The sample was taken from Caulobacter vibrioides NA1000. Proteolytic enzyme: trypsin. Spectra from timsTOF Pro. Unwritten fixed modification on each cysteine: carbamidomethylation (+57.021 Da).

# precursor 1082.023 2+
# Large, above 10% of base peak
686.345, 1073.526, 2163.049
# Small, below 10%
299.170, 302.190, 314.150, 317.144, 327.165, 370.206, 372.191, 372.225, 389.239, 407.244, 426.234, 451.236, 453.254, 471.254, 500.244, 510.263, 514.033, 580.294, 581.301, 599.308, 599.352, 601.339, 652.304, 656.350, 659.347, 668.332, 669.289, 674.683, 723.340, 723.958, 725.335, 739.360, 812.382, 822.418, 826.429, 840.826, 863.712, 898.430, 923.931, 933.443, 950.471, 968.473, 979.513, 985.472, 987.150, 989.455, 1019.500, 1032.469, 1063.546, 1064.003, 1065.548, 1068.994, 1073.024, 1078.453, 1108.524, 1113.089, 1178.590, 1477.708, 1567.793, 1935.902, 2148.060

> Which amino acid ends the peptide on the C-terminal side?
Residue: arginine (R).

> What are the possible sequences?
GAVAATQSPAMDIQVASNFER
Estimated probability: 0.99
Next best: none in contention

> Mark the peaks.
mz,ion
2163.049,precursor
686.345,b8
1073.526,precursor-17(2+)
652.304,y5
471.254,b6
1073.024,precursor-18(2+)
822.418,y7
950.471,y8
1935.902,y18
723.340,y6
668.332,b8-18
299.170,b4
370.206,b5
599.308,b7
581.301,b7-18
1477.708,y13
739.360,y13(2+)
985.472,b11
1063.546,y9
923.931,y17-18(2+)
1178.590,y10
453.254,b6-18
317.144,internal-TQS
933.443,y8-17
451.236,y3
968.473,y18(2+)